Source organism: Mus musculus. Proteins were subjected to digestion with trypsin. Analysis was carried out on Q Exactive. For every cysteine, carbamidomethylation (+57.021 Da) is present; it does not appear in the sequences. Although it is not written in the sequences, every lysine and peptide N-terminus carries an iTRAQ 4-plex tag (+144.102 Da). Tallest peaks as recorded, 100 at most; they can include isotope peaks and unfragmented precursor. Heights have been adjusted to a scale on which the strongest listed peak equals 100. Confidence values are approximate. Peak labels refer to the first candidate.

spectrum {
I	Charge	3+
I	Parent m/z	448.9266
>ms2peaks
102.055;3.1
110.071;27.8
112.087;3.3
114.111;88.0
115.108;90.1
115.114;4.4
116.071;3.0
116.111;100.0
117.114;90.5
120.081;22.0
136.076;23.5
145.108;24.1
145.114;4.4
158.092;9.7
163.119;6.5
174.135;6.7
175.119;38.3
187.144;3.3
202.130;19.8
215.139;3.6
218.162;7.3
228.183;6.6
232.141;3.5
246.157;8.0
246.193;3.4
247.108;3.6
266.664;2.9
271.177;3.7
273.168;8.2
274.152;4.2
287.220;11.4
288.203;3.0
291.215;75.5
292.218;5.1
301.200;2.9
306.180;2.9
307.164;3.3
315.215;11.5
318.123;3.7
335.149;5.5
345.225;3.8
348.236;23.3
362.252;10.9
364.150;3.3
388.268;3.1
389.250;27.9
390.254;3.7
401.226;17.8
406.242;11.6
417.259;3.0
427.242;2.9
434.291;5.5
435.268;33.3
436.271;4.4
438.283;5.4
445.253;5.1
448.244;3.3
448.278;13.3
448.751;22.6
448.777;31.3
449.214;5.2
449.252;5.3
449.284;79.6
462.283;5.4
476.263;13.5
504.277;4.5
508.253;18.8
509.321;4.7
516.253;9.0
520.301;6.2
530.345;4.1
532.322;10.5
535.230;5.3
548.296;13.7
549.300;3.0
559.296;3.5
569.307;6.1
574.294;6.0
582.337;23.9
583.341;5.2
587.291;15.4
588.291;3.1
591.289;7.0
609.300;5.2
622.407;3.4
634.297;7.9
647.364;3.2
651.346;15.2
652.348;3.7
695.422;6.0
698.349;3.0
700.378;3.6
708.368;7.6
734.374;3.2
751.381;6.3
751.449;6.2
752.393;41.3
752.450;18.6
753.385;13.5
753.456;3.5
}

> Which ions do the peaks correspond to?
291.215: y1, 348.236: y2, 435.268: y3, 532.322: y4, 266.664: y4++, 516.253: b4, 587.291: b5, 700.378: b6, 417.259: y3-H2O, 232.141: a1, 559.296: a5, 145.108: intact tag, 114.111: tag reporter, 115.108: tag reporter, 115.114: tag reporter, 116.111: tag reporter, 117.114: tag reporter, 292.218: y1 isotope, 436.271: y3 isotope, 588.291: b5 isotope

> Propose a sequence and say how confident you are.
#1 DAQGALIPSGK 99%

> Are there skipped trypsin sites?
Missed cleavages: none.

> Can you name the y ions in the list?
y1, y2, y3 and y4.